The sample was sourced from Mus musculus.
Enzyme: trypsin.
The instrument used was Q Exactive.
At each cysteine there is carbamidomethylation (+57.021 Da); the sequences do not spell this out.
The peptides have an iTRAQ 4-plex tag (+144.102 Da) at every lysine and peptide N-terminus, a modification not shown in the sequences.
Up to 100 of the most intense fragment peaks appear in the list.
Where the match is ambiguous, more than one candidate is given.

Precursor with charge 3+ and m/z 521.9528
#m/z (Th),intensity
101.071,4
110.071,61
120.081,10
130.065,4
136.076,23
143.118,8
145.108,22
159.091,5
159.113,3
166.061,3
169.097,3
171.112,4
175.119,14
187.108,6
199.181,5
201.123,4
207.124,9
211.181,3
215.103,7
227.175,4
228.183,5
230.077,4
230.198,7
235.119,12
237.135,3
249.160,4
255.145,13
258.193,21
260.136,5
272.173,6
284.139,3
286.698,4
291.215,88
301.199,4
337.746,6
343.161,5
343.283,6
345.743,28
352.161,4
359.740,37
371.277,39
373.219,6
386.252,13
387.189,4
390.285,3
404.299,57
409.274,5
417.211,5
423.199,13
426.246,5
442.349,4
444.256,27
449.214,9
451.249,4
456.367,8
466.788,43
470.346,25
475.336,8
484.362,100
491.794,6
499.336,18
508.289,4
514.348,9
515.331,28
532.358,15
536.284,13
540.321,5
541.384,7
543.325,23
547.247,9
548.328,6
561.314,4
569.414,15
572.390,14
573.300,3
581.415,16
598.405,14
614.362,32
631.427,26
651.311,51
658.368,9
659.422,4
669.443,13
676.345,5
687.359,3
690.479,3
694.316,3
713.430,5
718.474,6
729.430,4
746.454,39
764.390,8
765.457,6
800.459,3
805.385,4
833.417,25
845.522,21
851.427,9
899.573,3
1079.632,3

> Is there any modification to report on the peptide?
No modification to report.

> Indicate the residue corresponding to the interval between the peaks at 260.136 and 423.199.
Taking the difference yields 163.063, in agreement with tyrosine (Y), residue mass 163.063.

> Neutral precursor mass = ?
1562.837 Da; that is (m/z − 1.00728) times 3.

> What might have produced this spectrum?
DYIDISVAVATPR
Probability: 0.99

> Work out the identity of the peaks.
m/z 136.08: imm. Y
m/z 145.11: intact tag
m/z 175.12: y(1)
m/z 255.15: y(2)-NH3
m/z 260.14: b(1)
m/z 272.17: y(2)
m/z 373.22: y(3)
m/z 423.20: b(2)
m/z 426.25: y(4)-H2O
m/z 444.26: y(4)
m/z 508.29: a(3)
m/z 536.28: b(3)
m/z 543.33: y(5)
m/z 614.36: y(6)
m/z 651.31: b(4)
m/z 713.43: y(7)
m/z 764.39: b(5)
m/z 800.46: y(8)
m/z 833.42: b(6)-H2O
m/z 851.43: b(6)

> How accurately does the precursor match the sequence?
Calc. m/z 521.9548, error -3.9 ppm.

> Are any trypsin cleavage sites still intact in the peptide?
None present.